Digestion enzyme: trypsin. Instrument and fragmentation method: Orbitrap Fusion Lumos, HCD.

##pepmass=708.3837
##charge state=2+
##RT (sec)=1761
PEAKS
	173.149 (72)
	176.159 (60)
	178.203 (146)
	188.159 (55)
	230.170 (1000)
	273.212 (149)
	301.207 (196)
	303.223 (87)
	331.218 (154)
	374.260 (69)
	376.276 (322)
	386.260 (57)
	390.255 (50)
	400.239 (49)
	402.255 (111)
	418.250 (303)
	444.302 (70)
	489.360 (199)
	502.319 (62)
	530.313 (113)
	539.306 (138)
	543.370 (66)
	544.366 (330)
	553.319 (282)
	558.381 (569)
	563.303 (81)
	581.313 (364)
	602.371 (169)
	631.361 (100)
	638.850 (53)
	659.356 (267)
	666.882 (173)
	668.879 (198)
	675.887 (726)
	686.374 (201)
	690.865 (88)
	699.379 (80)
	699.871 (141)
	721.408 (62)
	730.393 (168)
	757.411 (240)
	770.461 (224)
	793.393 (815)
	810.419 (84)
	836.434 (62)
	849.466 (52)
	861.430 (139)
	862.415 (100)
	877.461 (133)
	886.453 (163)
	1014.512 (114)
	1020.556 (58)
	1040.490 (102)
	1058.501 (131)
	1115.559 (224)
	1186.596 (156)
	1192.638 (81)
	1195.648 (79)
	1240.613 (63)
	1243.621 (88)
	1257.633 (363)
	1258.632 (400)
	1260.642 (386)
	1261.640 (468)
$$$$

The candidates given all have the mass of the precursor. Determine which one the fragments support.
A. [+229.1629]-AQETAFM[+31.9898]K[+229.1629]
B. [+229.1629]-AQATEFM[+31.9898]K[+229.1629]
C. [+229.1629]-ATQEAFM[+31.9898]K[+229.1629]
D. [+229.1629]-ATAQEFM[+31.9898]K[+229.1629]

(C)

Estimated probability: 90%
Assignments:
cleaved tag 230.170
a_1 273.212
b_1 301.207
a_2 374.260
y_1 376.276
b_2 402.255
a_3 502.319
b_3 530.313
y_2 539.306
a_4 631.361
b_4 659.356
y_3 686.374
prec-H2O 2+ 699.379
prec-NH3 2+ 699.871
b_5 730.393
y_4 757.411
a_6 849.466
b_6 877.461
y_5 886.453
y_6 1014.512
b_7 1040.490
y_7 1115.559